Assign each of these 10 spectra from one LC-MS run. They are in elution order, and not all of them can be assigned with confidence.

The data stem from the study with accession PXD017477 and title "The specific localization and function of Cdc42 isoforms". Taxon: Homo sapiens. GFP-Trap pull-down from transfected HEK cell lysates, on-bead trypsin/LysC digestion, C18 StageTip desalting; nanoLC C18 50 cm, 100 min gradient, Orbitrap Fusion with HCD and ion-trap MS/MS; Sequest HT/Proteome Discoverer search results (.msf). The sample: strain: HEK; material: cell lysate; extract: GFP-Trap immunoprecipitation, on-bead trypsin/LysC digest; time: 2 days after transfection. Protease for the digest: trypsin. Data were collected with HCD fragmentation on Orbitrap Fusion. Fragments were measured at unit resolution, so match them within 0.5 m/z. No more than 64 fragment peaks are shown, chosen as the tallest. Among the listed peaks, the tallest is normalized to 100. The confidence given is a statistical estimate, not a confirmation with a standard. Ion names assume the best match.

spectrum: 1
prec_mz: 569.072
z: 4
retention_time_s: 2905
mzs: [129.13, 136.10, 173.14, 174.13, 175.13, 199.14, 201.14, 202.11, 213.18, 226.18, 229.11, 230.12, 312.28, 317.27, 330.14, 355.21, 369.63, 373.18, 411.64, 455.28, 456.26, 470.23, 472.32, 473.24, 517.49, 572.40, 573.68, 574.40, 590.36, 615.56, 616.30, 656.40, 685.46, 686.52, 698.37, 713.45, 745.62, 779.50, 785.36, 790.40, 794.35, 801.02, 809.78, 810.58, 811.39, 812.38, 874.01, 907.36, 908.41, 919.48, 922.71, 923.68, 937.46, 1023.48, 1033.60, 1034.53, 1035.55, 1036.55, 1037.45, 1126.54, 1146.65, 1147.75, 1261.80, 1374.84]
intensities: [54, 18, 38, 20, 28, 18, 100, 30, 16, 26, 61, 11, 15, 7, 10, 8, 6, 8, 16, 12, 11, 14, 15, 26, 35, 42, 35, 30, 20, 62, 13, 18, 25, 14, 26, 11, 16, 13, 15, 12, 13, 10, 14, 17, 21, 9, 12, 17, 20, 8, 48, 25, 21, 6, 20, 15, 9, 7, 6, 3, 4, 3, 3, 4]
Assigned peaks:
175.13 → y1 +R
473.24 → y4 +GLK
572.40 → y5 +V
685.46 → y6 +L
1033.60 → y9 +PNH
517.49 → y9(2+)
1146.65 → y10 +L
573.68 → y10(2+)
1261.80 → y11 +D
1374.84 → y12 +L
745.62 → y13(2+) +D
874.01 → y15(2+) +KE
922.71 → y16(2+) +P
615.56 → y16(3+)
229.11 → b2 +VE
330.14 → b3 +T
1126.54 → b10
794.35 → b14(2+)
455.28 → y4-18
801.02 → y14-18(2+)
785.36 → b14-18(2+)
201.14 → a2
686.52 → y6+i
1034.53 → y9+i
1147.75 → y10+i
Assignment: VETVPKEDLDLPNHLVGLKR at M+1 0.99
Protein's organism: Homo sapiens
Measured neutral mass: 2272.259 Da (M+1 peak)
Order not fixed by the main ion series: V1-E2, K6-E7, P12-H14, G17-K19

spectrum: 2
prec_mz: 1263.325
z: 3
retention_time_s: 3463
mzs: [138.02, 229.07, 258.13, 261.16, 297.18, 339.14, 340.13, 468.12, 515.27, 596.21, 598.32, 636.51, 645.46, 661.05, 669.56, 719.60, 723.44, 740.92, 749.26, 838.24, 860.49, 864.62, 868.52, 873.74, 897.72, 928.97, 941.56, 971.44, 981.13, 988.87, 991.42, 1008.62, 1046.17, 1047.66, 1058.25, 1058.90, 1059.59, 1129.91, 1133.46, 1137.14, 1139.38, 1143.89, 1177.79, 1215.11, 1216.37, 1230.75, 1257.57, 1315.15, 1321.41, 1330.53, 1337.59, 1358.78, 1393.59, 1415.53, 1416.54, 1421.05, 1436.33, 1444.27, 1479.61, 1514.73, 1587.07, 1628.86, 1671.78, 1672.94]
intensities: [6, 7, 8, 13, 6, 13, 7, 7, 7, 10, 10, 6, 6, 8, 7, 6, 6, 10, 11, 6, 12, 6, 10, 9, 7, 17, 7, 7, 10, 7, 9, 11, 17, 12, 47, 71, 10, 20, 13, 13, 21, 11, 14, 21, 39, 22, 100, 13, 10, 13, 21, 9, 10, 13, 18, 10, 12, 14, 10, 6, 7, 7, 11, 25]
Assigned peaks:
261.16 → y2 +NK
636.51 → y5 +YVL
723.44 → y6 +S
860.49 → y7 +H
1358.78 → y12
1415.53 → y13 +G
1514.73 → y14 +V
1444.27 → y27(2+)
1587.07 → y29(2+) +WV
258.13 → b2 +QE
971.44 → b8
1137.14 → b20(2+)
1215.11 → b22(2+) +VG
1421.05 → b26(2+)
339.14 → b3-18
468.12 → b4-18
598.32 → b5-17
1058.25 → y29(3+) or b9
Assignment: QEVEEWVASGNKRPHLSVILVGENPASHSYVLNK at M+1 0.90
Protein's organism: Homo sapiens
Measured neutral mass: 3786.953 Da (M+1 peak)
Order not fixed by the main ion series: Q1-E2, V3-E5, W6-V7, S9-L20, E23-A26, Y30-L32, N33-K34

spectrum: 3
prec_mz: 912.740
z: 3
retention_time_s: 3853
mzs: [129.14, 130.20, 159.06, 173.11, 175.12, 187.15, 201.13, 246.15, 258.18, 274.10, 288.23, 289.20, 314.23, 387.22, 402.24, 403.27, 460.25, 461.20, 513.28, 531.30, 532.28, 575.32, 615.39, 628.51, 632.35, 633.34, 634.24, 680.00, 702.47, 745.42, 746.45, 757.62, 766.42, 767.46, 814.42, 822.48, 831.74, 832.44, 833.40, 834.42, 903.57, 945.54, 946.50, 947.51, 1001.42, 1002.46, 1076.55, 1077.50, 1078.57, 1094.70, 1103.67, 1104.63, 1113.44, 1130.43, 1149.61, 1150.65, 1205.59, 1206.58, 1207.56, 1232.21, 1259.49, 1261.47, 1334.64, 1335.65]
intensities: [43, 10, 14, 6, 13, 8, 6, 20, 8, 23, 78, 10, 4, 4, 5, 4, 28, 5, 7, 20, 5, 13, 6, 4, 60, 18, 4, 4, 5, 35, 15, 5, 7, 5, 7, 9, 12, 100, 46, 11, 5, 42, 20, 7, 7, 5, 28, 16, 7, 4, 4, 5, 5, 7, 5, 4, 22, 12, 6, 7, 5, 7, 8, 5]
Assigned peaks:
175.12 → y1 +R
288.23 → y2 +I
460.25 → y4 +GD
575.32 → y5 +D
632.35 → y6 +G
745.42 → y7 +L
832.44 → y8 +S
945.54 → y9 +I
1103.67 → y20(2+)
1232.21 → y22(2+) +KE
274.10 → b2 +SW
402.24 → b3 +K
531.30 → b4 +E
615.39 → y6-17
513.28 → b4-18
1259.49 → b11-17
246.15 → a2
159.06 → W immonium
461.20 → y4+i
532.28 → b4+i
633.34 → y6+i
746.45 → y7+i
833.40 → y8+i
946.50 → y9+i
Assignment: SWKEPCQVQSCQEE[-18.0106]M[+15.9949]ISLGDGDIR 0.20; else SWKEPCQVQSCQE[-18.0106]EM[+15.9949]ISLGDGDIR 0.10; else SWKEPCQVQS[-18.0106]CQEEM[+15.9949]ISLGDGDIR 0.05; else something else 0.65
Positional isomers that this scan does not fully resolve.
Measured neutral mass: 2735.198 Da

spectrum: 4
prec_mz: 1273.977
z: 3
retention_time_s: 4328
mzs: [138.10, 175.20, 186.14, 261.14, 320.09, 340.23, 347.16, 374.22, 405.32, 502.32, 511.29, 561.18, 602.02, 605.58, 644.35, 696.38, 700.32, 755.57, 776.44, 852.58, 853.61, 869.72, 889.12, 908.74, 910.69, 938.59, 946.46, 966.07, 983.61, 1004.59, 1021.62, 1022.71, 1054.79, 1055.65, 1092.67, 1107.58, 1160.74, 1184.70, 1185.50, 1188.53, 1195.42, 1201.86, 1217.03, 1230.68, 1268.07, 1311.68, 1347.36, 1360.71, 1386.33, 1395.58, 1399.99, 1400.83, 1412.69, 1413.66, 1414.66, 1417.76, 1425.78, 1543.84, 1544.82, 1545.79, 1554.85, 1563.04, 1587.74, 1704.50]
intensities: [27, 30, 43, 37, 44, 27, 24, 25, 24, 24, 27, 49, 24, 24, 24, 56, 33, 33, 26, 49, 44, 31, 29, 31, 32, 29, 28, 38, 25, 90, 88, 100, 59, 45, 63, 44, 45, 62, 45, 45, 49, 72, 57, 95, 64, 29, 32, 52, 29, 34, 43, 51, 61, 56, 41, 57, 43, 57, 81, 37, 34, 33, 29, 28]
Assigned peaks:
261.14 → y2 +NK
374.22 → y3 +L
511.29 → y4 +H
696.38 → y6 +AN
1021.62 → y9 +PID
1360.71 → y13
1417.76 → y14 +G
1587.74 → y16 +GL
320.09 → b3 +GDF
946.46 → b8
1412.69 → b12
755.57 → b13(2+) +P
852.58 → b15(2+) +HG
966.07 → b18(2+) +LGG
1022.71 → b19(2+) +I
1201.86 → b23(2+)
1399.99 → b28(2+)
1413.66 → b12+i
Assignment: GDFFPPERPQQLPHGLGGIGMGLGPGGQPIDANHLNK at M+1 0.85; else something else 0.15
Protein's organism: Homo sapiens
Measured neutral mass: 3818.909 Da (M+1 peak)
Order not fixed by the main ion series: G1-F3, F4-R8, P9-L12, H14-G15, L16-G18, G20-M21, G22-L23, P25-Q28, P29-D31, A32-N33, N36-K37

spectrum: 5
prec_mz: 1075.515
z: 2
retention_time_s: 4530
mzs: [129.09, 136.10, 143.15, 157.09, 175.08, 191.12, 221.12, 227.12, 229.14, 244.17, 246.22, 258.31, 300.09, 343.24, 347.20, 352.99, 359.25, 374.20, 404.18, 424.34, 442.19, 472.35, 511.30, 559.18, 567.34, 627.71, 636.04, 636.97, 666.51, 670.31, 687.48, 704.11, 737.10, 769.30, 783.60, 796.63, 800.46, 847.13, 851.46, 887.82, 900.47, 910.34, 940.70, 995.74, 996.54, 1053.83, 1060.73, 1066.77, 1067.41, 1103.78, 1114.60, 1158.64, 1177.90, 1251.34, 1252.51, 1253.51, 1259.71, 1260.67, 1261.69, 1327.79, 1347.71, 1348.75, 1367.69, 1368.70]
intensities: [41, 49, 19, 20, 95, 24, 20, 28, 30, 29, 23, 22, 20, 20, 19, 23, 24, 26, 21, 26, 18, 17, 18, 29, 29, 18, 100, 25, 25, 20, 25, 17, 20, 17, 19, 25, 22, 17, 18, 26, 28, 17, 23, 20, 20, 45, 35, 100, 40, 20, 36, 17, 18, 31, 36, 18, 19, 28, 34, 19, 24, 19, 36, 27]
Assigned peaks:
175.08 → y1 +R
246.22 → y2 +A
359.25 → y3 +L
472.35 → y4 +L
559.18 → y5 +S
687.48 → y6 +Q
800.46 → y7 +I
1114.60 → y10 +TNV
636.04 → y11(2+) +R
1251.34 → b11
157.09 → y1-18
229.14 → y2-17
670.31 → y6-17
996.54 → y9-17
737.10 → a7
1066.77 → parent-18(2+)
1067.41 → parent-17(2+)
Assignment: SNCM[+15.9949]D[-18.0106]CLDRTNVIQSLLAR 0.15; else S[-18.0106]NCM[+15.9949]DCLDRTNVIQSLLAR 0.10; else SNCM[+15.9949]DCLD[-18.0106]RTNVIQSLLAR 0.10; else something else 0.65
Positional isomers that this scan does not fully resolve.
Measured neutral mass: 2149.015 Da

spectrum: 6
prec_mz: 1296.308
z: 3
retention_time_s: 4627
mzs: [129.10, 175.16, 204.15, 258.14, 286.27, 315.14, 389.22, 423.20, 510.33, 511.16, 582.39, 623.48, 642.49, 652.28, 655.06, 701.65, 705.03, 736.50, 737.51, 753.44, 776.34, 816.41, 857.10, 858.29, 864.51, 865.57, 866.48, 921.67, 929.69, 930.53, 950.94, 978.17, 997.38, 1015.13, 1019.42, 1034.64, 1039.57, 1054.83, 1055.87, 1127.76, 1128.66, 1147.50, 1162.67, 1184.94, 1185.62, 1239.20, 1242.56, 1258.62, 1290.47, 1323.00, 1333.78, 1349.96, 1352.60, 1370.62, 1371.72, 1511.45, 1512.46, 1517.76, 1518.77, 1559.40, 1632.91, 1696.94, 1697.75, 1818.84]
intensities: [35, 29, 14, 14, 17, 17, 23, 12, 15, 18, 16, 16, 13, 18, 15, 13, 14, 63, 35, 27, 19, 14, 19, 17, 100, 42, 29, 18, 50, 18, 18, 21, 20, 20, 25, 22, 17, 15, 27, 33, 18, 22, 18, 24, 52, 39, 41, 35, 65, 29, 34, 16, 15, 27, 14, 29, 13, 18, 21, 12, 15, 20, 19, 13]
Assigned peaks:
175.16 → y1 +R
652.28 → y5
753.44 → y6 +T
866.48 → y7 +L
997.38 → y8 +M
1185.62 → y10 +ST
1242.56 → y11 +G
1370.62 → y12 +Q
1517.76 → y13 +F
1818.84 → y15 +WD
1015.13 → y17(2+) +PL
286.27 → b2 +RE
423.20 → b3 +H
510.33 → b4 +S
623.48 → b5 +L
736.50 → b6 +I
864.51 → b7 +K
705.03 → b12(2+)
929.69 → b17(2+)
978.17 → b18(2+) +P
1034.64 → b19(2+) +L
1127.76 → b20(2+) +W
1184.94 → b21(2+) +D
1258.62 → b22(2+) +F
1323.00 → b23(2+) +Q
1352.60 → y12-18
129.10 → a1
258.14 → a2
737.51 → b6+i
865.57 → b7+i
1371.72 → y12+i
1518.77 → y13+i
Assignment: REHSLIKPYQGVGSSSMPLWDFQGSTMLTSQYVR at M+1 0.99
Protein's organism: Homo sapiens
Measured neutral mass: 3885.902 Da (M+1 peak)
Order not fixed by the main ion series: R1-E2, P8-V12, G13-M17, S25-T26, S30-V33

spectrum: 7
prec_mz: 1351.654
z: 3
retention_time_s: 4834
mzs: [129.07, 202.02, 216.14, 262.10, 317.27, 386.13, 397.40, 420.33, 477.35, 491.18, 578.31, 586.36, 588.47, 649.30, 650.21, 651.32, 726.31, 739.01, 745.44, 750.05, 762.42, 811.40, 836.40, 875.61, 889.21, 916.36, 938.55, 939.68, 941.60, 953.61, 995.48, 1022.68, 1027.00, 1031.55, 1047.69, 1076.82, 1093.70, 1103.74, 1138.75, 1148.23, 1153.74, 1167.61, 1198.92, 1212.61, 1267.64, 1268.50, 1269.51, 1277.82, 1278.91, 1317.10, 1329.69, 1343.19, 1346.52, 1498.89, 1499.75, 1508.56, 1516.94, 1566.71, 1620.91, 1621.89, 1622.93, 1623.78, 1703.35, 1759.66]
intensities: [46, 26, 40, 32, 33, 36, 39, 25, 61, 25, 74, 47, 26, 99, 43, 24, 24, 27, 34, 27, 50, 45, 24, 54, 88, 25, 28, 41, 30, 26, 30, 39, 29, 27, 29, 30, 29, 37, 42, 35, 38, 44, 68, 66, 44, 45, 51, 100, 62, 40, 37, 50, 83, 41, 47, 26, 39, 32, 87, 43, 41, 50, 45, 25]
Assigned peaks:
262.10 → y2 +DK
420.33 → y4 +SA
477.35 → y5 +G
578.31 → y6 +T
649.30 → y7 +A
762.42 → y8 +L
875.61 → y9 +I
1022.68 → y10 +F
1498.89 → y14
750.05 → y14(2+)
1138.75 → y21(2+)
202.02 → b2 +SN
491.18 → b5 +TTS
1267.64 → b12
889.21 → b17(2+)
938.55 → b18(2+) +V
995.48 → b19(2+) +N
1103.74 → b21(2+) +CL
1277.82 → b24(2+) +SFN
129.07 → y1-18
650.21 → y7+i
Assignment: SNTTSKPSHLVDAHTAEVNCLSFNPYSEFILATGSADK at M+1 0.85; else something else 0.15
Protein's organism: Homo sapiens
Measured neutral mass: 4051.940 Da (M+1 peak)

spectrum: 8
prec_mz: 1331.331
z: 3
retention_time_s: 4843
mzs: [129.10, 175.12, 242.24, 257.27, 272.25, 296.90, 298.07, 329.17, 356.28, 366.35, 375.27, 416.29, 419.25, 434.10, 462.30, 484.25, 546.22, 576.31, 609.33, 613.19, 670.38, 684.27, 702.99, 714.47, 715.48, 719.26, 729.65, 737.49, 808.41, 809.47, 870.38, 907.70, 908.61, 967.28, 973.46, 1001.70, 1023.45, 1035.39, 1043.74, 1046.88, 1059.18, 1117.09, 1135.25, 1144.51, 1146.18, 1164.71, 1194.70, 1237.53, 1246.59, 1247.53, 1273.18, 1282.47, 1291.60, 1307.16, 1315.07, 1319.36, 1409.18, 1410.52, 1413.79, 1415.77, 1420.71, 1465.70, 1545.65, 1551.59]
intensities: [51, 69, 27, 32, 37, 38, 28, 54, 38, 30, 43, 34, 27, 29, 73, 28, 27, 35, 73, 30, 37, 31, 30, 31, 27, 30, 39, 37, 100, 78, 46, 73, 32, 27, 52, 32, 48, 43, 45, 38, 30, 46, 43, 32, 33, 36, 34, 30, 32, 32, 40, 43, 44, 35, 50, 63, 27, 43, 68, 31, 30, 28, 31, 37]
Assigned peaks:
175.12 → y1 +R
375.27 → y3 +TV
462.30 → y4 +S
609.33 → y5 +F
737.49 → y6 +Q
808.41 → y7 +A
907.70 → y8 +V
1035.39 → y9 +Q
1291.60 → y11 +QQ
257.27 → b2 +KQ
129.10 → b2(2+)
670.38 → b6
870.38 → b8 +SL
1413.79 → b14
719.26 → y6-18
908.61 → y8+i
Assignment: KQSVNISLSGCQPAPEGYSPTLQWQQQQVAQFSTVR at M+1 0.55; else KQSVNISLSGCQPAPEGYSPTLQWQ[+0.9840]QQQVAQFSTVR 0.15; else KQSVNISLSGCQPAPEGYSPTLQWQQQ[+0.9840]QVAQFSTVR 0.10; else something else 0.20
Either deamidation, or the instrument picked a heavier isotope.
Protein's organism: Homo sapiens
Measured neutral mass: 3990.971 Da (M+1 peak)

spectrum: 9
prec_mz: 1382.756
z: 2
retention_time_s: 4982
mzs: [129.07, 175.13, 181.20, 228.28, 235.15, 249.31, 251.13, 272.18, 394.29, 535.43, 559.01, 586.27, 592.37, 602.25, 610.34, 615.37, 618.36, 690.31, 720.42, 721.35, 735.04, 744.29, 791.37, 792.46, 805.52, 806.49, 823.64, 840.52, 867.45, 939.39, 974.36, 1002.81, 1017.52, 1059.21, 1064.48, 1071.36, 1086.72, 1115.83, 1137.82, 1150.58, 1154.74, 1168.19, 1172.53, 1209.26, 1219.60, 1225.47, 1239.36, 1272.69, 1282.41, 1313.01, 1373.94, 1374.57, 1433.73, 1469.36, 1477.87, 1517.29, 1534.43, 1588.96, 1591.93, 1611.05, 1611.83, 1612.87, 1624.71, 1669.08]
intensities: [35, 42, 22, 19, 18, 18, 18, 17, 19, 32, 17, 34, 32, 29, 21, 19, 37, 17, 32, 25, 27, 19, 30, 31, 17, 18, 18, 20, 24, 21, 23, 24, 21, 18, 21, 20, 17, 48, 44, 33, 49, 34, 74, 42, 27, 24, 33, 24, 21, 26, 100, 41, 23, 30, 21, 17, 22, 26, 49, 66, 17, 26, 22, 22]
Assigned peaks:
175.13 → y1 +R
618.36 → y5
1172.53 → y11
1611.05 → y15
1086.72 → y20(2+)
228.28 → b2 +NL
535.43 → b5 +VAH
592.37 → b6 +G
720.42 → b7 +Q
791.37 → b8 +A
1591.93 → b15
Assignment: NLVAHGQAFSKPILDLGAEALIMQAR at M+1 0.60; else NLVAHGQ[+0.9840]AFSKPILDLGAEALIMQAR 0.35
Either deamidation, or the instrument picked a heavier isotope.
Protein's organism: Homo sapiens
Measured neutral mass: 2763.497 Da (M+1 peak)

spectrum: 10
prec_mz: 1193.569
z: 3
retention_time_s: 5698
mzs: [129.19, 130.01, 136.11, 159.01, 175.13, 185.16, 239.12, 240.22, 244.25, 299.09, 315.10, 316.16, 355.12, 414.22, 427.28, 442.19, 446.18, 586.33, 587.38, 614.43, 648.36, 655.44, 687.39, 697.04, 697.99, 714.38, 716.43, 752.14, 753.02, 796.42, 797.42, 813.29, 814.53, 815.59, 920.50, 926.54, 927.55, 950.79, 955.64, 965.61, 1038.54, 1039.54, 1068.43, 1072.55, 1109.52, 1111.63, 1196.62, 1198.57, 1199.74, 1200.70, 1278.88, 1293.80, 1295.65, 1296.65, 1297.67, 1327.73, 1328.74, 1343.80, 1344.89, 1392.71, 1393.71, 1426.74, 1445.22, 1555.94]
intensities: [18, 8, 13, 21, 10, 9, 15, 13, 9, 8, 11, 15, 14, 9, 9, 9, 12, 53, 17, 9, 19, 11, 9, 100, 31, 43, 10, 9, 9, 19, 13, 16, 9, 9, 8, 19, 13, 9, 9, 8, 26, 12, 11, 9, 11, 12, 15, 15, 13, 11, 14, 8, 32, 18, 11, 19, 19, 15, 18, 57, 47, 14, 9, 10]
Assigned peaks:
175.13 → y1 +R
714.38 → y6
1038.54 → y9 +PLN
1198.57 → y11 +GC
1295.65 → y12 +P
648.36 → y12(2+)
1392.71 → y13 +P
697.04 → y13(2+)
1068.43 → b9
1196.62 → b10 +Q
1445.22 → y25-18(2+)
136.11 → Y immonium
159.01 → W immonium
1039.54 → y9+i
1199.74 → y11+i
1296.65 → y12+i
1393.71 → y13+i
Assignment: DGTAYYFHLQTFQGIWEQPPGCPLNTSHLTR at M+1 0.65; else DGTAYYFHLQTFQGIWEQPPGCPLN[+0.9840]TSHLTR 0.10; else DGTAYYFHLQTFQ[+0.9840]GIWEQPPGCPLNTSHLTR 0.10; else DGTAYYFHLQTFQGIWEQ[+0.9840]PPGCPLNTSHLTR 0.05
Either deamidation, or the instrument picked a heavier isotope.
Protein's organism: Homo sapiens
Measured neutral mass: 3577.685 Da (M+1 peak)